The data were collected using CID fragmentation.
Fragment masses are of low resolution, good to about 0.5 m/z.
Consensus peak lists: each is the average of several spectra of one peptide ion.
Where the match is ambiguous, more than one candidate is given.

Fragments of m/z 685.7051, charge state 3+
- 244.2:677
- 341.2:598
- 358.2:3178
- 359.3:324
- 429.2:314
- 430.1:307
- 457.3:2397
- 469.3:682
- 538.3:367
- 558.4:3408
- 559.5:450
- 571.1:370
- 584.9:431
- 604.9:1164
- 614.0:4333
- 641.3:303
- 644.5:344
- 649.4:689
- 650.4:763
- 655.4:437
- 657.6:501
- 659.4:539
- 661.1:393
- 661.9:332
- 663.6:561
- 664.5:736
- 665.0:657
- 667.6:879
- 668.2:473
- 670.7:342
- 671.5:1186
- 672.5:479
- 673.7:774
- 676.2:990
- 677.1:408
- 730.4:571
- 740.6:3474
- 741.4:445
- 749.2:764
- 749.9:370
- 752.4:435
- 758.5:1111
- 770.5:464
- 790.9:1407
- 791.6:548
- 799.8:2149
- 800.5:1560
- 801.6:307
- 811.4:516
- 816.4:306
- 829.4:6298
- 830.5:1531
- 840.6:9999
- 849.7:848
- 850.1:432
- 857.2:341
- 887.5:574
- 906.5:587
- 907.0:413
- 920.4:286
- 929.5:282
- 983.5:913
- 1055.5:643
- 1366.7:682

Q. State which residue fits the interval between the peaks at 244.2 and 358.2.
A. The two peaks differ by 114.0; this matches asparagine (N), residue mass 114.0.

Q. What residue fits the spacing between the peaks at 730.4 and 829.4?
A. Gap 99.0: valine (V), residue mass 99.1.

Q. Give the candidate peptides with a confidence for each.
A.
1. TPPYVTAVPEIESITVNPK, almost certain, 99%

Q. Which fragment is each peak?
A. y2+ = 244.2, y3-NH3+ = 341.2, y3+ = 358.2, y3+ 13C = 359.3, y4+ = 457.3, y5+ = 558.4, y5+ 13C = 559.5, b11++ = 584.9, y11-H2O++ = 604.9, y11++ = 614.0, b12++ = 649.4, b6+ = 659.4, y12++ = 663.6, y6+ = 671.5, y6+ 13C = 672.5, b7+ = 730.4, b14-H2O++ or y14-H2O++ = 740.6, y7+ = 758.5, b15++ = 799.8, b8-H2O+ = 811.4, b8+ = 829.4, b8+ 13C = 830.5, b16-H2O++ = 840.6, b16++ = 849.7, y8+ = 887.5, b17++ = 906.5, y9-NH3+ = 983.5, b10+ = 1055.5, b13-H2O+ = 1366.7

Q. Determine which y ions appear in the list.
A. y2, y3, y4, y5, y6, y7, y8, y11 and y12.

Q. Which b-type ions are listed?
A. b6, b7, b8, b10, b11, b12, b15, b16 and b17.

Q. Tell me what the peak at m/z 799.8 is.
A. That's b15++ at m/z 799.8, in other words the first 15 residues (TPPYVTAVPEIESIT), charge 2+.

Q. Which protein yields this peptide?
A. Protein phosphatase 2C homolog C10F6.17c (SPAC10F6.17c, O14189), residues 316 to 334.